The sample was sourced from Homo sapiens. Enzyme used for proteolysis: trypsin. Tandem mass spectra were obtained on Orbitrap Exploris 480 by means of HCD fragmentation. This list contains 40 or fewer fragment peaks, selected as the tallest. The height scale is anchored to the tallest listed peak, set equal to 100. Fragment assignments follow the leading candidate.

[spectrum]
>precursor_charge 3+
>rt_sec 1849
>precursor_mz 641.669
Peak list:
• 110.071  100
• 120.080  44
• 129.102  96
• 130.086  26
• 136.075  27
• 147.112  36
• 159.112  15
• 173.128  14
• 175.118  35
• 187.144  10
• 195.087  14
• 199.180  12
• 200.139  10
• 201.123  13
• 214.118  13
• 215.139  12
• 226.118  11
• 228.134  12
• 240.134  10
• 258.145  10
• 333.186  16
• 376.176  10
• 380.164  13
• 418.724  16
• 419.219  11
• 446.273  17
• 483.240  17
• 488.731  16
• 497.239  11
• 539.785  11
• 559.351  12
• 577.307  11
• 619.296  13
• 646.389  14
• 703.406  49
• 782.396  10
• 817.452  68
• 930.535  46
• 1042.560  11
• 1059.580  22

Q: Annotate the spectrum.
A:
- y1 +R, 175.118
- y3 +SA, 333.186
- y4 +L, 446.273
- y5 +I, 559.351
- y6 +S, 646.389
- y7 +G, 703.406
- y8 +N, 817.452
- y9 +L, 930.535
- y10 +E, 1059.580
- b2 +HG, 195.087
- b4 +AN, 380.164
- b7(2+) +KEN, 376.176
- b9(2+) +LE, 497.239
- y10-NH3, 1042.560
- b6-H2O, 619.296
- b9-NH3(2+), 488.731
- internal SI-CO, 173.128
- internal NL-CO, 200.139
- internal SI, 201.123
- internal NL, 228.134
- internal KE-H2O, 240.134
- internal KE, 258.145
- imm(H), 110.071

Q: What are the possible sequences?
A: HGANKENLELNGSILSAR (99%)

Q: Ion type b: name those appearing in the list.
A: b2, b4, b7 and b9.